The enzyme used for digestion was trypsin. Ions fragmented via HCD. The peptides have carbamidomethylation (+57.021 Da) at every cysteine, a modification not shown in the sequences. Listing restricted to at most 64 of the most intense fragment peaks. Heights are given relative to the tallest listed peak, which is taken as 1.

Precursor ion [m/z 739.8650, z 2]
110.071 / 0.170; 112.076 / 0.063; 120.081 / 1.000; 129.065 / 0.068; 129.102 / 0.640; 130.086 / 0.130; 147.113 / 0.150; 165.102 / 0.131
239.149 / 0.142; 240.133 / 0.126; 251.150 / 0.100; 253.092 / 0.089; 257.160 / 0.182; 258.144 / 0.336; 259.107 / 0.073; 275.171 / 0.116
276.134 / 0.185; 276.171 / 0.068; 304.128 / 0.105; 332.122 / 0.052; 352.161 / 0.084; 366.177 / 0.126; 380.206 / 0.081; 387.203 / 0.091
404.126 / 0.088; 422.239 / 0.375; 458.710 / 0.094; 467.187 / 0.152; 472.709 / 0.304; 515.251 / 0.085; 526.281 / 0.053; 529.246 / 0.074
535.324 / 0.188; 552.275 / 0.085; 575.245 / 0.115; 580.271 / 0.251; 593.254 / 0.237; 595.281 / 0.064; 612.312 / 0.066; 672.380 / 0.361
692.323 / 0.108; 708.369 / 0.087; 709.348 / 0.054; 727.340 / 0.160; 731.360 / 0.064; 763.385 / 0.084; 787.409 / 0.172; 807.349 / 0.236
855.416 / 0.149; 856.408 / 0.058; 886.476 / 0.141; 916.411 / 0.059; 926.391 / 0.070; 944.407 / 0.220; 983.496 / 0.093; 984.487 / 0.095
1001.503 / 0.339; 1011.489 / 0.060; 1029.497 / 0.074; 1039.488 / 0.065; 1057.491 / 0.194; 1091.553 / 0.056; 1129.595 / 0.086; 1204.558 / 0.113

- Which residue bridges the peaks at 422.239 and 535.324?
  The interval measures 113.085 and matches leucine or isoleucine (L/I), residue mass 113.084.

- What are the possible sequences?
  N(deam)SFKDVDHLFQK
Match confidence: 99%
Close rivals: none

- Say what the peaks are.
  147.113 = y1; 275.171 = y2; 422.239 = y3; 535.324 = y4; 672.380 = y5; 787.409 = y6; 886.476 = y7; 1001.503 = y8; 1129.595 = y9; 593.254 = b5; 692.323 = b6; 807.349 = b7; 944.407 = b8; 472.709 = b8++; 1057.491 = b9; 529.246 = b9++; 1204.558 = b10; 129.102 = y1-H2O; 130.086 = y1-NH3; 257.160 = y2-H2O; 258.144 = y2-NH3; 983.496 = y8-H2O; 332.122 = b3-H2O; 575.245 = b5-H2O; 926.391 = b8-H2O; 1039.488 = b9-H2O; 916.411 = a8; 1029.497 = a9; 251.150 = int(HL); 253.092 = int(DH); 276.134 = int(FQ); 276.171 = int(FK); 352.161 = int(VDH); 366.177 = int(DHL); 467.187 = int(DVDH); 110.071 = immonium H; 120.081 = immonium F